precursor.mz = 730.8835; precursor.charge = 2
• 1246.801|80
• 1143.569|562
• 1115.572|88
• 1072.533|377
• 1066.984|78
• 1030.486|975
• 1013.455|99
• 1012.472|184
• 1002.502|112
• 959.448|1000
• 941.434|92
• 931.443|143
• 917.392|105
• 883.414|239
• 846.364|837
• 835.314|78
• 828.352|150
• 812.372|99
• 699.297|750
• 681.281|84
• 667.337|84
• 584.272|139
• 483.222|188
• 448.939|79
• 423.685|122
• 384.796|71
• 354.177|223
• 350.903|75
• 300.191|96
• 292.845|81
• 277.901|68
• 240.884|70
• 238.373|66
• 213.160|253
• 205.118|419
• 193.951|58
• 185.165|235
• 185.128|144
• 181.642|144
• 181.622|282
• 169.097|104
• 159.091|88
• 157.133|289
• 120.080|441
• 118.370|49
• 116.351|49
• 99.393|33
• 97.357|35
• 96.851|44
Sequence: ALPAGQETDFILVS 0.90
Modified residues: none
Calculated monoisotopic mass: 1459.7559 Da
Error: -2.3 ppm
Cleavages seen: 6 of 13
Cleavage: one end was not made by the enzyme
Order taken from the database: A1-L2, P3-E7, T8-D9, V13-S14
Marked peaks: 205.118 y2, 185.128 b2, 667.337 b7, 883.414 b9, 1030.486 b10, 1143.569 b11, 300.191 y3-H2O, 1012.472 b10-H2O, 1013.455 b10-NH3, 157.133 a2, 1115.572 a11, 354.177 int PAGQ, 483.222 int PAGQE, 584.272 int PAGQET, 120.080 imm. F

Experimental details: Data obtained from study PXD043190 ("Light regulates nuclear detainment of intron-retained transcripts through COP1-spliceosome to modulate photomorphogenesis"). The sample comes from Arabidopsis thaliana. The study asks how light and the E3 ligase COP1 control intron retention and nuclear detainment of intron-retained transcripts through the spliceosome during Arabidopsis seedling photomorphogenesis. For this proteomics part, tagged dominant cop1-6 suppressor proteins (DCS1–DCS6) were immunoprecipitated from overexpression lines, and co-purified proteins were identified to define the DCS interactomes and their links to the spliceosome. Recorded for this sample: genotype: DCS1 overexpression (YFP tag); treatment: immunoprecipitation bait DCS1 (YFP tag). Digestion of the proteins employed trypsin. For these measurements the instrument was Orbitrap Fusion and fragmentation was done by HCD.